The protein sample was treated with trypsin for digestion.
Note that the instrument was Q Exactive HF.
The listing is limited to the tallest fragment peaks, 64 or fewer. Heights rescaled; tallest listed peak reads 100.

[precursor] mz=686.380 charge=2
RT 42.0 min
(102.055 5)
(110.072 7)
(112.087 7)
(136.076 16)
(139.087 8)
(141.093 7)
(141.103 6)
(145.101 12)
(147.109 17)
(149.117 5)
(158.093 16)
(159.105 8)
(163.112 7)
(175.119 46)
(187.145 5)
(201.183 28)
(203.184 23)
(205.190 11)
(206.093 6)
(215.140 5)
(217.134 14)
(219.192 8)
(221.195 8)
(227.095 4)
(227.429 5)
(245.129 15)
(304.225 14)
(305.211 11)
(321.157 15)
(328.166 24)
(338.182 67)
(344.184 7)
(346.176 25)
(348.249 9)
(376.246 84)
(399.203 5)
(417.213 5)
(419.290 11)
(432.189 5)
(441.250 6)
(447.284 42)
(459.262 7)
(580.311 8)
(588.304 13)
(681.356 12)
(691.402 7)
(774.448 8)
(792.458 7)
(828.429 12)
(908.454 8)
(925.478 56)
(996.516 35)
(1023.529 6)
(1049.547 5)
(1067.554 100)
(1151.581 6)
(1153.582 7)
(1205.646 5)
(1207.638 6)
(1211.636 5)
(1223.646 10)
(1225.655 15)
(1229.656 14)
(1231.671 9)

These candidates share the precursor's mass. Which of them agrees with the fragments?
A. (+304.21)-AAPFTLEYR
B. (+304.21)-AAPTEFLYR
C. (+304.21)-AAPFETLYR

A: (+304.21)-AAPFTLEYR. Ion types: b and y; matched: 11 for A, 7 for B and 9 for C.

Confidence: confident, 99%
Identified fragments:
b1: 376.246
y2: 338.182
y7: 925.478
y1: 175.119
b2: 447.284
y8: 996.516
internal PFT: 346.176
internal PFT-H2O: 328.166
y1-NH3: 158.093
Imm-Y: 136.076
internal PF: 245.129
y2-NH3: 321.157
internal PF-CO: 217.134
internal PFTLE: 588.304
y6: 828.429
y5: 681.356
cleaved tag: 305.211
a2: 419.290
a1: 348.249
y7-NH3: 908.454
b5-H2O: 774.448
y4: 580.311
Imm-R-NH3: 112.087
b5: 792.458
b4: 691.402
internal TLE: 344.184
internal PFTL: 459.262
internal TL: 215.140
Imm-E: 102.055
internal TL-CO: 187.145
internal APFT: 417.213